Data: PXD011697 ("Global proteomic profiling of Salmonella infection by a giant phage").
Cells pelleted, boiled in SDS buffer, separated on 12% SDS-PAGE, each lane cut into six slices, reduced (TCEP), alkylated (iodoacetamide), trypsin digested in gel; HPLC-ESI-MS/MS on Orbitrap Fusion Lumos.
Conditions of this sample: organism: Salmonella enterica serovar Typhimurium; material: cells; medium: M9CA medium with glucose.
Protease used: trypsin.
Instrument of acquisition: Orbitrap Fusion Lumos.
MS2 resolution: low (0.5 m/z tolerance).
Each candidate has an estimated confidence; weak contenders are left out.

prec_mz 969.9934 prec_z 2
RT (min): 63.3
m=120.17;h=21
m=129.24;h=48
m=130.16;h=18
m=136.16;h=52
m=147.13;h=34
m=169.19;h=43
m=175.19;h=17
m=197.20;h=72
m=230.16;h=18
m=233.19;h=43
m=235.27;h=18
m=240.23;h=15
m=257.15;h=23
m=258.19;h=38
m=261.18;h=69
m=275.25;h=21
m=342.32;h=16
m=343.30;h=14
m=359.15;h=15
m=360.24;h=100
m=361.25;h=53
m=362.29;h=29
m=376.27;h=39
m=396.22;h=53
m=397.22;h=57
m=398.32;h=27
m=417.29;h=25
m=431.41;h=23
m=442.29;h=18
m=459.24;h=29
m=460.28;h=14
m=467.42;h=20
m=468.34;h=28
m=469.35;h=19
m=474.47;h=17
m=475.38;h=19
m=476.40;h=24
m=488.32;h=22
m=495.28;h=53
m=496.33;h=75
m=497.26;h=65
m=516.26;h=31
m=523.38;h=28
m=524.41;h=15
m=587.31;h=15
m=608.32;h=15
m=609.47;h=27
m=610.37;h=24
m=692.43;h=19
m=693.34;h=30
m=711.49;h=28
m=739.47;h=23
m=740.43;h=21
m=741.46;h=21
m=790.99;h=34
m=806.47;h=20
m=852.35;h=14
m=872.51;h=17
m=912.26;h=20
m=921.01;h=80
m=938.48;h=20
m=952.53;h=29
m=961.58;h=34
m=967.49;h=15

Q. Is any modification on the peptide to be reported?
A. No modification to report.

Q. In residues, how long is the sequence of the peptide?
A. Peptide length = 17 residues.

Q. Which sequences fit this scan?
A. VPYVGVDKDNLSEFTQK (0.99)

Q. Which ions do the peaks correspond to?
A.
147.13: y1
275.25: y2
376.27: y3
523.38: y4
739.47: y6
852.35: y7
197.20: b2
360.24: b3
459.24: b4
516.26: b5
257.15: y2-H2O
258.19: y2-NH3
169.19: a2
488.32: a5
587.31: a6
120.17: immonium F
136.16: immonium Y

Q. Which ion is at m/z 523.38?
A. The peak at m/z 523.38 is y4: the last 4 residues (FTQK), charge 1+.

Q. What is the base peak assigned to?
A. m/z 360.24 represents b3, namely the first 3 residues (VPY), charge 1+.

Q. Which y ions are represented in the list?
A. y1, y2, y3, y4, y6 and y7.